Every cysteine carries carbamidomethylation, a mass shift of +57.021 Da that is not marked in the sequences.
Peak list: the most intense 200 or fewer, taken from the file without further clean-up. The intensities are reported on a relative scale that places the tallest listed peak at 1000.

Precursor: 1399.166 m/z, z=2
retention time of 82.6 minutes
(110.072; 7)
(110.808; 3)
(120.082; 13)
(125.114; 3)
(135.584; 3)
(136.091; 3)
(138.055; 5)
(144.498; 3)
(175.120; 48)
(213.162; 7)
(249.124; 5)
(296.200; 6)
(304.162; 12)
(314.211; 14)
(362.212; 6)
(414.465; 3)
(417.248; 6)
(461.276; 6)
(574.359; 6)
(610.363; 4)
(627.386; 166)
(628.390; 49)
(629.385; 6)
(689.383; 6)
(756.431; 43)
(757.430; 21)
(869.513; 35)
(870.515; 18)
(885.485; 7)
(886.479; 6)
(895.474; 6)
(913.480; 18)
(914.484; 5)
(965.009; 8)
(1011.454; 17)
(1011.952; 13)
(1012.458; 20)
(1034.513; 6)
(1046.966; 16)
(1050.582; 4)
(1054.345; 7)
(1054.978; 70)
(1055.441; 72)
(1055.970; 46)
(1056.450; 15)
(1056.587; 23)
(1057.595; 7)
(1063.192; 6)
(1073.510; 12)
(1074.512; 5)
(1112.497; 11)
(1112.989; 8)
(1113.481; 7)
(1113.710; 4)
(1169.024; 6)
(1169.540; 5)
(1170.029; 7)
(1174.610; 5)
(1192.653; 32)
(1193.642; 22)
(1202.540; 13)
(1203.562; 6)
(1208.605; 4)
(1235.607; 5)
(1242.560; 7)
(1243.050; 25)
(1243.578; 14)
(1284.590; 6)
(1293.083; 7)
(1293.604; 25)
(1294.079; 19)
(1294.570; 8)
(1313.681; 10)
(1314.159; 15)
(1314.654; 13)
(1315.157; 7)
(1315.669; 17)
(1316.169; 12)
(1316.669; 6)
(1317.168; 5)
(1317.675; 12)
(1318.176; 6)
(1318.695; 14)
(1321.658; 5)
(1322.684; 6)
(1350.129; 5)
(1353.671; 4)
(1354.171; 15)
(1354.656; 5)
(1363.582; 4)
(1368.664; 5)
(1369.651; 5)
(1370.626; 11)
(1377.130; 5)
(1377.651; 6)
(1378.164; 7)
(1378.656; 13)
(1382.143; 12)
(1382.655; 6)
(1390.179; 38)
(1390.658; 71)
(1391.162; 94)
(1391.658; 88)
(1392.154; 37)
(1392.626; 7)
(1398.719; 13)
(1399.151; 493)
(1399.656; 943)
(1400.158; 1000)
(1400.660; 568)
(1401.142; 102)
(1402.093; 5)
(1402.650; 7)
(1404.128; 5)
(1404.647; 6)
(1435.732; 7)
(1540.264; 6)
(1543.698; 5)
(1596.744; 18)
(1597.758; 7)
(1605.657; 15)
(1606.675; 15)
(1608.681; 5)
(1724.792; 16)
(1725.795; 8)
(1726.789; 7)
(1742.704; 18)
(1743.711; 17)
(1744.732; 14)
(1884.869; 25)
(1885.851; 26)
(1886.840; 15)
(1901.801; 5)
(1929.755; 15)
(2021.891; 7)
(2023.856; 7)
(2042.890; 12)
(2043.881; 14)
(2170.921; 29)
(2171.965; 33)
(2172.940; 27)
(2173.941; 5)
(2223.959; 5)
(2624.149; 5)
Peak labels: y1+ +R at 175.120; y2+ +E at 304.162; y3+ +L at 417.248; y5+ +PL at 627.386; y6+ +E at 756.431; y7+ +L at 869.513; y9+ +HW at 1192.653; y11+ +NE at 1435.732; y13+ +EC at 1724.792; y14+ +C at 1884.869; y15+ +H at 2021.891; y15++ at 1011.454; y16++ +S at 1054.978; y17+ +D at 2223.959; y17++ at 1112.497; y18++ +L at 1169.024; y19++ +F at 1242.560; y20++ +T at 1293.083; b2+ +VL at 213.162; b3+ +T at 314.211; b4+ +F at 461.276; b5+ +L at 574.359; b6+ +D at 689.383; b8+ +SH at 913.480; b9+ +C at 1073.510; b10+ +E at 1202.540; b13+ +CNE at 1605.657; b14+ +H at 1742.704; b17+ +WLE at 2170.921; y5-NH3+ at 610.363; y20-NH3++ at 1284.590; b3-H2O+ at 296.200; b8-H2O+ at 895.474; b16-H2O+ at 2023.856; b16-H2O++ at 1012.458; a8+ at 885.485; precursor-H2O++ at 1390.179; precursor-NH3++ at 1390.658; precursor++ at 1399.151; int. TF at 249.124; imm H at 110.072; imm F at 120.082; y5+ isotope at 628.390; y6+ isotope at 757.430; y7+ isotope at 870.515; b8+ isotope at 914.484; y15++ isotope at 1011.952; b9+ isotope at 1074.512; y17++ isotope at 1112.989; precursor-NH3++ isotope at 1391.162; precursor-NH3++ 2nd isotope at 1391.658; precursor-NH3++ 3rd isotope at 1392.154; precursor++ isotope at 1399.656; precursor++ 2nd isotope at 1400.158; precursor++ 3rd isotope at 1400.660; y13+ isotope at 1725.795; y13+ 2nd isotope at 1726.789; b14+ isotope at 1743.711
Matches:
* VLTFLDSHCECNEHWLEPLLER	99%
Modified residues: only the fixed ones; Molecular formula: C123H185N33O38S2; Theoretical neutral mass: 2796.3000 Da; Share of listed intensity explained: 81%; Backbone bonds with an ion: 18 of 21; Measured neutral mass: 2796.317 Da

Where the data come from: The sample derives from Homo sapiens. The sample: extract: whole proteome; method: triplex SILAC (light/medium/heavy), basic reversed-phase fractionation, Q Exactive; silac mix: light DMSO, medium lenalidomide 1 uM, heavy lenalidomide 10 uM; fraction: 16. Protein cleavage by trypsin. Which fragmentation method? HCD.